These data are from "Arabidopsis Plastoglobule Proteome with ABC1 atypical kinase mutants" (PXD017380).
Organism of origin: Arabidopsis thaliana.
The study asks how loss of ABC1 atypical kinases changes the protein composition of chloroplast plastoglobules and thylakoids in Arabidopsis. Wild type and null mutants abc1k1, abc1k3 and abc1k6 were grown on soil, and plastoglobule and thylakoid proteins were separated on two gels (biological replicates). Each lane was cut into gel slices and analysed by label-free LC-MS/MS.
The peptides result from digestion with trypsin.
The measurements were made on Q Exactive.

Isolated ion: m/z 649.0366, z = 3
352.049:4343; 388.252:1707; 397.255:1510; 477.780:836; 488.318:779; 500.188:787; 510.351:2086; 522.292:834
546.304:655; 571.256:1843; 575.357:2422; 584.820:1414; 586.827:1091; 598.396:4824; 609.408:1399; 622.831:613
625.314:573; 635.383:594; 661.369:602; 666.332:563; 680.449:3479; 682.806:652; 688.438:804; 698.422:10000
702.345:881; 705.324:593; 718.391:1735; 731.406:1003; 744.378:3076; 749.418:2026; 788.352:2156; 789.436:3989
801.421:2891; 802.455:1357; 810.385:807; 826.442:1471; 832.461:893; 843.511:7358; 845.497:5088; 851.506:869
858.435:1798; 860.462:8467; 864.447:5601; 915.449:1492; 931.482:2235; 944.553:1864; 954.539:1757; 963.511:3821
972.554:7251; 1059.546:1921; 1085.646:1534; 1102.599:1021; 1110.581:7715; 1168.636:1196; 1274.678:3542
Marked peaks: 397.255 -> y3, 609.408 -> y5, 680.449 -> y6, 843.511 -> y7, 972.554 -> y8, 1085.646 -> y9, 749.418 -> y15++, 661.369 -> b6, 718.391 -> b7, 789.436 -> b8, 860.462 -> b9, 1102.599 -> b11, 954.539 -> y8-H2O, 477.780 -> y8-H2O++
Ranked matches:
1. VK(+57.02)YGGVGAAIEYAVLHLK 50%
2. (+57.02)-VKYGGVGAAIEYAVLHLK 20%
Precursor neutral mass: 1944.088 Da